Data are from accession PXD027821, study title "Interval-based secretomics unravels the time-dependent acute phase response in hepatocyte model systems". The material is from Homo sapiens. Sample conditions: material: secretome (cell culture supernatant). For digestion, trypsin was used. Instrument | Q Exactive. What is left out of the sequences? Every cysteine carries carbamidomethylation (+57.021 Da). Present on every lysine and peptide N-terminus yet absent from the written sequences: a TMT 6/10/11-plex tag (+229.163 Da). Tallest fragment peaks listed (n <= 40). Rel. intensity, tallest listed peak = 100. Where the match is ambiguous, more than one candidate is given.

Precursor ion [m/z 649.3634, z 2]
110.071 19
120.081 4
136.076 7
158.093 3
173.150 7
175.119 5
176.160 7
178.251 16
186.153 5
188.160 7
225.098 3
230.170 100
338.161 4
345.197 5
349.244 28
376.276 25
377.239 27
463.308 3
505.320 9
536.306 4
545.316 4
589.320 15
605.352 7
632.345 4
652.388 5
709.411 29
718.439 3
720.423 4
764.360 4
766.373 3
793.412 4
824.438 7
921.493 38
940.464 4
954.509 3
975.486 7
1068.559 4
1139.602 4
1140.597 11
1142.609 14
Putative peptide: FPDGFEK
Confidence: 99%
Other candidates: none
Modifications: only the fixed ones | Species: Homo sapiens | Residues the ladder does not order: none
Fragment matches:
120.08 → immonium F
230.17 → intact tag
349.24 → a1
376.28 → y1
377.24 → b1
505.32 → y2
589.32 → b3
652.39 → y3
709.41 → y4
793.41 → b5
824.44 → y5
921.49 → y6